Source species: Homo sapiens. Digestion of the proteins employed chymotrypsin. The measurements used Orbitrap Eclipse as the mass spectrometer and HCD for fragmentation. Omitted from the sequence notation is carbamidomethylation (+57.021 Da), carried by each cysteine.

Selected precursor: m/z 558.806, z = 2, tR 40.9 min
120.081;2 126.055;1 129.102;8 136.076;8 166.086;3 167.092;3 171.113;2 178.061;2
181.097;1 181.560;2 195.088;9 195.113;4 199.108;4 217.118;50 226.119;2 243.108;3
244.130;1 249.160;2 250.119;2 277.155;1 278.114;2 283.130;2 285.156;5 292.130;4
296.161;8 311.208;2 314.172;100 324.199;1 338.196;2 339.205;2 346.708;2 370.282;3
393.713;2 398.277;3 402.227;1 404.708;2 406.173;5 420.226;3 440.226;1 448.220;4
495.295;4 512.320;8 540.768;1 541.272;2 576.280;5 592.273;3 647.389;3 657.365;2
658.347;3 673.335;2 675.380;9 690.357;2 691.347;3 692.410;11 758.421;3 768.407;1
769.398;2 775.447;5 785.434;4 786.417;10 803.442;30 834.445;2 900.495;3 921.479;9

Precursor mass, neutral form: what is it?
Result 1115.597 Da; calc: (m/z − 1.00728) × 2.

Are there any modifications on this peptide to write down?
Negative.

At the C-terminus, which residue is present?
It is threonine (T).

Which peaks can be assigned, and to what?
y3 314.172, y2 217.118, b7 803.442, b7-NH3 786.417, b6 675.380, b5 512.320, y3-H2O 296.161, Y immonium 136.076, int. GIN 285.156, a7 775.447, int. NYQ 406.173, int. GINY 448.220, b5-NH3 495.295, int. PP 195.113, b7-H2O 785.434, y2-H2O 199.108, int. YQ 292.130, b4 398.277, b8 900.495, a6 647.389, a4 370.282, int. NY 278.114, int. GI 171.113, int. NY-CO 250.119, b6++ 338.196, b7-NH3++ 393.713, int. QP 226.119, b7++ 402.227

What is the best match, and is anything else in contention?
KVGINYQPPT, near certain

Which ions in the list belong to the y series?
y2 and y3.

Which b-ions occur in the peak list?
b4, b5, b6, b7 and b8.

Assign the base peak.
It is y3 at m/z 314.172: the last 3 residues (PPT), charge 1+.

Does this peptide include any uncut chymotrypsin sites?
1, namely after Y6.